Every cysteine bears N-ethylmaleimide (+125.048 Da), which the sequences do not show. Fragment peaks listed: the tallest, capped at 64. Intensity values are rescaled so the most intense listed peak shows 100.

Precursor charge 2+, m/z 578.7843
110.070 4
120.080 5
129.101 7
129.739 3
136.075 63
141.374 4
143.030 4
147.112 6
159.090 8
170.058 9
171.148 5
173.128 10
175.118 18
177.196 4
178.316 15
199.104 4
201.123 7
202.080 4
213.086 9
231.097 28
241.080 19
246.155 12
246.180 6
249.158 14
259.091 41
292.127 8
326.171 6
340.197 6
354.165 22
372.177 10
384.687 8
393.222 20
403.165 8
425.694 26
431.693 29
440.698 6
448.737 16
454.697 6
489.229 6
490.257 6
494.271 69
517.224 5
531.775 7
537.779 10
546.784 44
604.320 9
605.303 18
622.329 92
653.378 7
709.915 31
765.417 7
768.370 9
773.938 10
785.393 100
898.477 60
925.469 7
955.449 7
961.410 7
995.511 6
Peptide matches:
- EELYQTFAR	0.99
Modified residues: none
Chemical formula: C52H77N13O17
Theoretical neutral mass: 1155.5560 Da
Bond coverage: 7 of 8
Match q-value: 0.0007
Interpreted peaks:
175.118 y1
246.155 y2
393.222 y3
494.271 y4
622.329 y5
785.393 y6
898.477 y7
259.091 b2
372.177 b3
604.320 y5-H2O
605.303 y5-NH3
768.370 y6-NH3
384.687 y6-NH3(2+)
241.080 b2-H2O
354.165 b3-H2O
517.224 b4-H2O
231.097 a2
292.127 internal YQ
120.080 F immonium
136.075 Y immonium

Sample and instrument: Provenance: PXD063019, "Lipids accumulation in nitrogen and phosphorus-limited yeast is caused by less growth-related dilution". Species listed for the study: Yarrowia lipolytica and Rhodotorula toruloides. The sample: strain: IFO0880; material: cells; method: label-free data-dependent acquisition, Orbitrap Fusion Lumos. Enzyme: trypsin. The peptide ions were fragmented by HCD.